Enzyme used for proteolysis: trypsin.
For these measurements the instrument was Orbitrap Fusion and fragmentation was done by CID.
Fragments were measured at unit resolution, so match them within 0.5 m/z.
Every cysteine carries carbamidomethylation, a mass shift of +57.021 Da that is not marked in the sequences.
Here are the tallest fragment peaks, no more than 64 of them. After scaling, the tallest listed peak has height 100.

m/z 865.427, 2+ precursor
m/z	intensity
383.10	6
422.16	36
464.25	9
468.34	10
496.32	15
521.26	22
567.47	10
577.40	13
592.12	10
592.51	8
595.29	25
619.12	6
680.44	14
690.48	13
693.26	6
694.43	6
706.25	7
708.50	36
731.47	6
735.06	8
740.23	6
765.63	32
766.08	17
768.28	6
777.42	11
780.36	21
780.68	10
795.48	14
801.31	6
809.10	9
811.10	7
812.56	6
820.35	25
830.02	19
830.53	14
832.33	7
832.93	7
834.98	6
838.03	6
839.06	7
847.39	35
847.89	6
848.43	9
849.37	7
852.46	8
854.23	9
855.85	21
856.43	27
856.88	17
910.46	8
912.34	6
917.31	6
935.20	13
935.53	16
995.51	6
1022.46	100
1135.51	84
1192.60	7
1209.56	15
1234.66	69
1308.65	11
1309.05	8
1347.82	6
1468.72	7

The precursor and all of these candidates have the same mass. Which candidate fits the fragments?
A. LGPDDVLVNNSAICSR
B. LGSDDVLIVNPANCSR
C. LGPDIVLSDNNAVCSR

Choice C (LGPDIVLSDNNAVCSR). Matched b and y fragment ions: 10 for A, 7 for B and 23 for C.

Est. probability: 0.99
Assigned peaks:
383.10,b4
422.16,y3
468.34,y8²⁺ or a5
496.32,b5
521.26,y4
577.40,b6-H2O
595.29,b6
680.44,a7
690.48,b7-H2O
706.25,y6
708.50,b7
777.42,b8-H2O
780.36,y14²⁺
795.48,b8
809.10,y15²⁺
820.35,y7
856.43,parent-H2O²⁺
910.46,b9
917.31,y8-H2O
935.53,y8
1022.46,y9
1135.51,y10
1192.60,b12-NH3
1209.56,b12
1234.66,y11
1308.65,b13
1347.82,y12
1468.72,b14